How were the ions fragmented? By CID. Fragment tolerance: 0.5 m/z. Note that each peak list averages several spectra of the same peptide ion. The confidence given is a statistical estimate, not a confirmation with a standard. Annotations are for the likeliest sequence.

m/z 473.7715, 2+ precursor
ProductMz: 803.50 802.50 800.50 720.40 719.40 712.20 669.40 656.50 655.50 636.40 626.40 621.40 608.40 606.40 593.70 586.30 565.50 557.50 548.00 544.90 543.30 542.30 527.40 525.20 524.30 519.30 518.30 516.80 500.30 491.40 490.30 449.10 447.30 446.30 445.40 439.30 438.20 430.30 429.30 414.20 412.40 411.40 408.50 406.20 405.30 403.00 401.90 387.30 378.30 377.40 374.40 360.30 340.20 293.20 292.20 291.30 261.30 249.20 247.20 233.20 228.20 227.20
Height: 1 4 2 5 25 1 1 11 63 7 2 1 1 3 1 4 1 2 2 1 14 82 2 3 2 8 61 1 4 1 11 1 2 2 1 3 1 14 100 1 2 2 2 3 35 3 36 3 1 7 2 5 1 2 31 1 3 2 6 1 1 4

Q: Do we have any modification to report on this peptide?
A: No, nothing to report.

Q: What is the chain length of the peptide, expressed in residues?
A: Peptide length = 9 residues.

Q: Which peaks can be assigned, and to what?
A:
mz,ion
429.30,y4
542.30,y5 +I
655.50,y6 +L
802.50,y7 +F
401.90,y7++
292.20,b3 +SGF
405.30,b4 +L
518.30,b5 +I
387.30,b4-H2O
500.30,b5-H2O
490.30,a5
406.20,b4 13C
519.30,b5 13C
543.30,y5 13C
656.50,y6 13C
803.50,y7 13C

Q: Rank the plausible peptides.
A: SGFLIPNAK
ID confidence: confident, 99%

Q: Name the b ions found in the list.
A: b3, b4 and b5.

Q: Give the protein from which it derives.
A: LPS-assembly protein LptD (lptD, P31554), residues 226 to 234.

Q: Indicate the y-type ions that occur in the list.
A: y4, y5, y6 and y7.